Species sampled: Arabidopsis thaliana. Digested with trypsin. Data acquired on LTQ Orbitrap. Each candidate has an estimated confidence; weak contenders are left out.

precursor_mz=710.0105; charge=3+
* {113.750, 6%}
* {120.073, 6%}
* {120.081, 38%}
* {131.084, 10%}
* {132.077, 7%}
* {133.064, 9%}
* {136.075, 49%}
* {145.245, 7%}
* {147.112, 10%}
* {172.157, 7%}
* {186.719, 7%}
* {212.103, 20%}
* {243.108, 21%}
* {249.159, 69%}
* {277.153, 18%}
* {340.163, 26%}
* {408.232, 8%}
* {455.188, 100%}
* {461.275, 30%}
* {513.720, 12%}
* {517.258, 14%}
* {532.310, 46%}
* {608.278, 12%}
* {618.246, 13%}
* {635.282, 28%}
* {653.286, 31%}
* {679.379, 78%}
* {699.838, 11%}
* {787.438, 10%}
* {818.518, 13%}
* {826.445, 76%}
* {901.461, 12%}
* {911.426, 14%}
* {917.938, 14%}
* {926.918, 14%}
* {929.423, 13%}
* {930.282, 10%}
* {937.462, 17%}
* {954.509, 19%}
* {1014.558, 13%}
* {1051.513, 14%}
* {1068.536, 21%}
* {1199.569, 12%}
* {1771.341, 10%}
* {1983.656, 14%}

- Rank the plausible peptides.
  LYPNQDPTMNQFFANSLK
P(correct): 99%

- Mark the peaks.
  147.112 → y1
461.275 → y4
532.310 → y5
679.379 → y6
826.445 → y7
954.509 → y8
1068.536 → y9
1199.569 → y10
277.153 → b2
929.423 → b8
937.462 → y8-NH3
1051.513 → y9-NH3
917.938 → y16-NH3++
911.426 → b8-H2O
249.159 → a2
212.103 → int(PN)
243.108 → int(NQ)
340.163 → int(PNQ)
455.188 → int(PNQD)
653.286 → int(PNQDPT)
120.081 → imm(F)
136.075 → imm(Y)

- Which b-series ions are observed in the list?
  b2 and b8.

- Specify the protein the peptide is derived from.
  Peroxidase 12 (PER12, Q96520), residues 227 to 244 (not unique: other genes encoding it, 3).

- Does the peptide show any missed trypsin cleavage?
  None.

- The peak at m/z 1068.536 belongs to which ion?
  The peak at m/z 1068.536 is assigned to y9, which represents the last 9 residues (NQFFANSLK), charge 1+.